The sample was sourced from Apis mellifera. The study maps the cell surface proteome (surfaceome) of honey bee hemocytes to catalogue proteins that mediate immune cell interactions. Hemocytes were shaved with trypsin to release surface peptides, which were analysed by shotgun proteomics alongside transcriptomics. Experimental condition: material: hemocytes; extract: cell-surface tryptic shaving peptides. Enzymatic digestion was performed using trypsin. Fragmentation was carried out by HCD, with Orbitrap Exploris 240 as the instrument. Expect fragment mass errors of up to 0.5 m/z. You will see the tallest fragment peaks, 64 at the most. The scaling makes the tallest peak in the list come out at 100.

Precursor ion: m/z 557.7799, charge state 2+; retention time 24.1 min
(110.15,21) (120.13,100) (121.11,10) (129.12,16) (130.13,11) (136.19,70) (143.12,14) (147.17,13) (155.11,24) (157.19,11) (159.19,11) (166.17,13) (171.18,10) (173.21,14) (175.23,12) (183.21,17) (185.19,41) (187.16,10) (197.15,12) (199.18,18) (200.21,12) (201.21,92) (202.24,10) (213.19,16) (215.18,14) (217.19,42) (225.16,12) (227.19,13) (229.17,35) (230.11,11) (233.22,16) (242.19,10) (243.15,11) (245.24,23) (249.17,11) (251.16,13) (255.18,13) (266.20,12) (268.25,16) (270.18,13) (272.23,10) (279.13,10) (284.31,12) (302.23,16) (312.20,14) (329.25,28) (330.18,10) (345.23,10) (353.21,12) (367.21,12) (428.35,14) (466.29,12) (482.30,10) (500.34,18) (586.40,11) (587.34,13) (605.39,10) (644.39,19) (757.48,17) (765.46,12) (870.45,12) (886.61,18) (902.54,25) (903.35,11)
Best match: FPGLLSHQES
Match confidence: likely, 65%
Other contenders: none found
Peak labels: a2 = 217.19; b2 = 245.24; H immonium = 110.15; y4 = 500.34; b3 = 302.23; y5 = 587.34; b2-18 = 227.19; y8 = 870.45; b3-18 = 284.31; y3-18 = 345.23; y4-18 = 482.30